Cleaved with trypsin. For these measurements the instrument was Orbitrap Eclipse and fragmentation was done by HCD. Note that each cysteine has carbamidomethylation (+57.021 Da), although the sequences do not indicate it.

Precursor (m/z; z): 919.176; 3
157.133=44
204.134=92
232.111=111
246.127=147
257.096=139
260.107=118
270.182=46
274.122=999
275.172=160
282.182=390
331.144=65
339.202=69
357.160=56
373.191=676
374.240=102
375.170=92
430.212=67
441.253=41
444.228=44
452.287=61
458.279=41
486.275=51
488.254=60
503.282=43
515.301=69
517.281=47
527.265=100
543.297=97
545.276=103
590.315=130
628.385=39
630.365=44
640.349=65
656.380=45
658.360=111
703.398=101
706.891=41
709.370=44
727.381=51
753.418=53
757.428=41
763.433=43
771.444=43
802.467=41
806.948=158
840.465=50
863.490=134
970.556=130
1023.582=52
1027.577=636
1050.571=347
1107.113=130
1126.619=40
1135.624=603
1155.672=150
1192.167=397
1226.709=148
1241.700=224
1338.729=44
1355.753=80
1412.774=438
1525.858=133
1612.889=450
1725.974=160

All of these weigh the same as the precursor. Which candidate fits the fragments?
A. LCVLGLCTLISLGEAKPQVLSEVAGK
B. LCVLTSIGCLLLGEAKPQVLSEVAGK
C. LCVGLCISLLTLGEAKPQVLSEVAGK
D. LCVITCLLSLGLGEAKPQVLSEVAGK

Answer: A
Matched b and y fragment ions: 30 for A, 21 for B, 23 for C and 21 for D.

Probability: 99%
Matched peaks: 274.12: b2; 373.19: b3; 1027.58: y10; 1135.62: y22^2; 1612.89: y16; 1412.77: y14; 1192.17: y23^2; 1050.57: y20^2; 1241.70: y24^2; 275.17: y3; 1725.97: y17; 806.95: y16^2; 1155.67: y11; 1226.71: y12; 246.13: a2; 863.49: y17^2; 1525.86: y15; 590.32: y6; 970.56: y19^2; 1107.11: y21^2; 260.11: internal CV; 232.11: internal CV-28; 374.24: y4; 703.40: y7; 543.30: b5; 375.17: internal LCT; 204.13: y2; 1355.75: y13; 515.30: a5; 430.21: internal CVLG; 331.14: internal GLC; 488.25: internal LCTL; 357.16: internal LCT-18; 486.28: b4; 270.18: internal VLG; 656.38: b6; 1338.73: y13-17; 444.23: internal LGLC; 763.43: y15^2; 503.28: y5; 802.47: y8; 458.28: a4; 706.89: y14^2; 1126.62: y22-18^2; 628.39: a6